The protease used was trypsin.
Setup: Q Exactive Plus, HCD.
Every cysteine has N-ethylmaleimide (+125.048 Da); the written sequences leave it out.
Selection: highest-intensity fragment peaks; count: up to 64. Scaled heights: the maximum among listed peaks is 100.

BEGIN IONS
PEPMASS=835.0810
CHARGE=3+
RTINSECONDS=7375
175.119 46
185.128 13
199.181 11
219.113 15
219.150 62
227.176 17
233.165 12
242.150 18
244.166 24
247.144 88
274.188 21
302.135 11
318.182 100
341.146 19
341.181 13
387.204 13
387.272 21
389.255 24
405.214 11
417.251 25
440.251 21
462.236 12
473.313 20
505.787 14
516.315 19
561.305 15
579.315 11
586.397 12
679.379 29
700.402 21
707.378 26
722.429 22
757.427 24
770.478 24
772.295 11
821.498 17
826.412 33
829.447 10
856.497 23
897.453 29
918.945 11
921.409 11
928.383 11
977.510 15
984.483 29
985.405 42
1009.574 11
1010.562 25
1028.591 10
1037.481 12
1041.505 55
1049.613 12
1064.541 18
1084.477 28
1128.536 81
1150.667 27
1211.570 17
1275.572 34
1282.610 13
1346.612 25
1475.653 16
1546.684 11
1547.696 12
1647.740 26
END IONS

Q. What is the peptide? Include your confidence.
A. VFAVSGPVVTAEAM(+15.99)SGSAM(+15.99)YELVR
Match confidence: 99%
Next best: none

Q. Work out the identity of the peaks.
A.
318.182 b3
247.144 b2
1128.536 y10
219.150 a2
1041.505 y9
175.119 y1
1275.572 y11
826.412 y6
897.453 y7
984.483 y8
679.379 y5
1647.740 y15
1346.612 y12
417.251 b4
1010.562 b11-H2O
389.255 a4
757.427 b8
856.497 b9
387.272 y3
274.188 y2
516.315 y4
1064.541 y10-CH4SO
1211.570 y11-CH4SO
1475.653 y13
219.113 int(FA)
977.510 y9-CH4SO
561.305 b6
1282.610 y12-CH4SO
341.181 int(VSGP)
1547.696 y14 isotope
405.214 int(FAVS)
302.135 int(TAE)
1546.684 y14